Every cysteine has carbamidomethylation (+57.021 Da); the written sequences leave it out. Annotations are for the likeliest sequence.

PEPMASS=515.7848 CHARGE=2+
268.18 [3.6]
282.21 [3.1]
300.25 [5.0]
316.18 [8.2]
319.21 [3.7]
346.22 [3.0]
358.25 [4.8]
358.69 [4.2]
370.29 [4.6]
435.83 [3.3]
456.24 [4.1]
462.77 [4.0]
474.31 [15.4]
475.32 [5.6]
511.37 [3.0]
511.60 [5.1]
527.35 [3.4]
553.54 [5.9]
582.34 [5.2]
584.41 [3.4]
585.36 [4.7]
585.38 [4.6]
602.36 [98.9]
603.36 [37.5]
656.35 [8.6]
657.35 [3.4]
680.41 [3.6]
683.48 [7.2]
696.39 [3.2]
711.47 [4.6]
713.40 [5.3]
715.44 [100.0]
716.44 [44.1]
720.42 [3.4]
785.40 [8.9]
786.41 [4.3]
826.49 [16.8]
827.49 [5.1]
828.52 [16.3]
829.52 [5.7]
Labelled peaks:
y3+ 474.31
y4+ 602.36
y5+ 715.44
y5++ 358.25
y6+ 828.52
b3+ 316.18
b6+ 713.40
b7+ 826.49
y2-H2O+ 300.25
y3-H2O+ 456.24
y4-NH3+ 585.36
b6-NH3+ 696.39
y3+ M+1 475.32
y4+ M+1 603.36
y5+ M+1 716.44
b7+ M+1 827.49
y6+ M+1 829.52
Candidate sequences:
  SDIIQRLW: near certain, 99%
Modifications: none | Calculated monoisotopic mass: 1029.5607 Da | Precursor error: -5.5 ppm | Share of listed intensity explained: 79% | Protein match: Guanine nucleotide-binding protein G(t) subunit alpha-1 (GNAT1, P11488) | Residues: 120-127 | Species: Homo sapiens | Observed mass: 1029.555 Da | Peptide ends: one end was not made by the enzyme

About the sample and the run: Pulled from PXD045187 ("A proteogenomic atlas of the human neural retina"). The sample is from Homo sapiens. Experimental condition: material: neural retina; clinical group: healthy (no visual impairment). Proteins were proteolysed with chymotrypsin. Data acquired on timsTOF Pro 2. MS2 resolution: low (0.5 m/z tolerance).